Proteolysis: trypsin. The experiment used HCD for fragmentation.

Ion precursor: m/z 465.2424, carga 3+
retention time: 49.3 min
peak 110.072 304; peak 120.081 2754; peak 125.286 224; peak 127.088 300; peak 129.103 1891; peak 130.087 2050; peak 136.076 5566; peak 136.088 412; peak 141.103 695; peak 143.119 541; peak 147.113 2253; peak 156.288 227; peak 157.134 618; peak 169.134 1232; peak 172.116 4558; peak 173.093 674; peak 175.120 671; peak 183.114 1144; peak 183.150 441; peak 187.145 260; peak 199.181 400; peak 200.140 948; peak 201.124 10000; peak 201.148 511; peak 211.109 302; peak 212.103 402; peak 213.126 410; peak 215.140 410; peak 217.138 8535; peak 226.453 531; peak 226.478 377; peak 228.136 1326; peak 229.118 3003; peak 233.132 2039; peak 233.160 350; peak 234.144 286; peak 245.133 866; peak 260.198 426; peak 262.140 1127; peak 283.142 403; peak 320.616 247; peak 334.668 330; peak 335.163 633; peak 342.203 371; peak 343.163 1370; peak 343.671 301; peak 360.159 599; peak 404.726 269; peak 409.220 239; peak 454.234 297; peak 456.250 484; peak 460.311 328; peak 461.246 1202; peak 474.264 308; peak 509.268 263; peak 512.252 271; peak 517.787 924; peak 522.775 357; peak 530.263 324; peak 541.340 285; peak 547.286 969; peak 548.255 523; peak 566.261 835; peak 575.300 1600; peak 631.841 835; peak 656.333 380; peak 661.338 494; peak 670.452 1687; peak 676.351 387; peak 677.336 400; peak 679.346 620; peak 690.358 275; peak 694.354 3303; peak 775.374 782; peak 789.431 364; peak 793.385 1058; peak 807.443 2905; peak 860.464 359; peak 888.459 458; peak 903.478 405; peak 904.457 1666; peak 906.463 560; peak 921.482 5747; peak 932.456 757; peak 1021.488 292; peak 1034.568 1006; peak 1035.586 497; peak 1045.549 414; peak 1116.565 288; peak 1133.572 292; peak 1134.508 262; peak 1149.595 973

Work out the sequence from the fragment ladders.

From precursor m/z 465.2424 and charge 3+, the neutral mass comes to 1392.705 Da.

y series, C-terminal residue first, counted from water plus a proton (19.018):
y1 147.113: +128.095 = K
y2 262.140: +115.027 = D
y4 547.286: +285.146 = possibly E + R, or V + W (order not shown)
y5 694.354: +147.068 = F
y6 807.443: +113.089 = L/I
y7 921.482: +114.039 = N
y8 1034.568: +113.086 = L/I
y9 1149.595: +115.027 = D
Spacing between the final y ion and MH+: 244.12 = possibly F + P, or L/I + M (order not shown)

b ladder, read from the N-terminal end, beginning with a proton (1.007):
b2 245.133: +244.126 = possibly F + P, or L/I + M (order not shown)
b3 360.159: +115.026 = D

Combined: <gap 244.126>DLNLF<gap 285.146>DK. These steps give only the mass of each gap. Any L could be I.

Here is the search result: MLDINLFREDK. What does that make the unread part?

- ML: calculated 244.125, observed 244.126
- RE: calculated 285.144, observed 285.146
The whole peptide comes to 1392.707 Da, against 1392.705 measured.

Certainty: firm
Matched peaks:
  201.124 int LD-CO
  217.138 a2+
  921.482 y7+
  694.354 y5+
  229.118 int LD
  807.443 y6+
  120.081 imm(F)
  147.113 y1+
  130.087 y1-NH3+
  129.103 y1-H2O+
  904.457 y7-NH3+
  575.300 y9++
  343.163 int DIN
  228.136 int IN
  461.246 y7++
  262.140 y2+
  1034.568 y8+
  1149.595 y9+
  547.286 y4+
  200.140 int IN-CO
  517.787 y8++
  245.133 b2+
  631.841 y10++
  360.159 b3+
  456.250 int LDIN
  903.478 y7-H2O+
  676.351 y5-H2O+
  342.203 int LDI
  789.431 y6-H2O+
  530.263 y4-NH3+